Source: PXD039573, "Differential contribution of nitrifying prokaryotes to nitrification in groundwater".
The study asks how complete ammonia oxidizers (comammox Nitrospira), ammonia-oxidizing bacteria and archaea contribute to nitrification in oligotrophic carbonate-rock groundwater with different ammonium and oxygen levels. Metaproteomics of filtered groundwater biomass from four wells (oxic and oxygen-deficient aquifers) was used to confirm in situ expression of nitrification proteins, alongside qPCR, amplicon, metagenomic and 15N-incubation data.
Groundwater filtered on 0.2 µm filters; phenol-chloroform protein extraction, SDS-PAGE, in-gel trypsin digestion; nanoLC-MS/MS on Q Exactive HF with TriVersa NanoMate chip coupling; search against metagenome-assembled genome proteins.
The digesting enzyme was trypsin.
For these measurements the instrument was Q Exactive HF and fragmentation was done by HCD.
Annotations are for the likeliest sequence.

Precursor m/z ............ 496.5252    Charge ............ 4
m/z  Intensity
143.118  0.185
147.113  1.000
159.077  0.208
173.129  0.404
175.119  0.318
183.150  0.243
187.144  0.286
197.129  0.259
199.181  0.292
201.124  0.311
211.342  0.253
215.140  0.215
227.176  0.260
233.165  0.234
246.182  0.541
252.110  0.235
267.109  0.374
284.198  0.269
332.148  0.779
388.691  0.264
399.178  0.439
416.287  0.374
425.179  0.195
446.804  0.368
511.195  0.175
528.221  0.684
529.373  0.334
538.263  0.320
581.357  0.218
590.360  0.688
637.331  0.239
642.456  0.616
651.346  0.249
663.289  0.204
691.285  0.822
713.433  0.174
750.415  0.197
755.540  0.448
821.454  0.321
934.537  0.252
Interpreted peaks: y1 +K (147.113), y2 +V (246.182), y4 +GL (416.287), y5 +L (529.373), y6 +L (642.456), y7 +I (755.540), y8++ +H (446.804), y11++ +GTE (590.360), b3 +FNH (399.178), b4 +E (528.221), b5 +Y (691.285), y11-H2O++ (581.357), b4-NH3 (511.195), a5 (663.289), internal GT (159.077), internal IL-CO (199.181), internal IL (227.176), internal NH (252.110), internal HE (267.109), internal LLG (284.198), internal GTEH (425.179)
Proposed sequence: FNHEYIGTEHILLGLVK 99%
Chemical formula: C93H143N23O25 | Monoisotopic mass: 1982.0625 Da | Error: +4.6 ppm | Explained intensity: 61% | Bond coverage: 11 of 16 | Precursor neutral mass: 1982.072 Da